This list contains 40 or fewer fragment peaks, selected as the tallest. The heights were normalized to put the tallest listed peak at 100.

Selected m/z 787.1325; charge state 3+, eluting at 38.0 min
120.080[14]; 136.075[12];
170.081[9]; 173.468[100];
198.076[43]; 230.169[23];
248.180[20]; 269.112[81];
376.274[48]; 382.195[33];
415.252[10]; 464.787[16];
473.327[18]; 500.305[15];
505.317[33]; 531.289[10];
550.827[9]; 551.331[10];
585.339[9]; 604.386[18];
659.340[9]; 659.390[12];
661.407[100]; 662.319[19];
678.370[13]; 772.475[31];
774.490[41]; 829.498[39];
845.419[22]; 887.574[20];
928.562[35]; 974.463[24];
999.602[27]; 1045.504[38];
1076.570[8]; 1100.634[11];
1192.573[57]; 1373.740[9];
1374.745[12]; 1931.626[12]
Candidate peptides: {"[+229.1629]-LGSTAIGVATSEGVILGVEK[+229.1629]": "99%"}
Mods: a TMT 6/10/11-plex tag on the N-terminus and a TMT 6/10/11-plex tag on K20; Formula: C99[13C]8H185N23[15N]2O33; Monoisotopic mass: 2358.3776 Da; Intensity explained: 42%; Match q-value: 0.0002; Protein match: Proteasome alpha-type subunits domain-containing protein (CTHT_0029600, G0S8E5); Organism: Chaetomium thermophilum; Measured neutral mass: 2358.376 Da
Annotated peaks: 376.274 (y1 +K[+229.1629]), 505.317 (y2 +E), 604.386 (y3 +V), 661.407 (y4 +G), 774.490 (y5 +L), 887.574 (y6 +I), 659.390 (b5), 772.475 (b6 +I), 829.498 (b7 +G), 928.562 (b8 +V), 999.602 (b9 +A), 1373.740 (b13), 230.169 (intact tag), 1374.745 (b13 isotope)

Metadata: The sample was sourced from Thermochaetoides thermophila. The sample: strain: CGMCC 3.17990; material: mycelium; medium: CCM medium; time: 3 days growth; temperature: 30, 50 and 55 °C mixed in one TMT set; fraction: 9. The proteins were cleaved with trypsin. Instrument = Q Exactive Plus; fragmentation = HCD.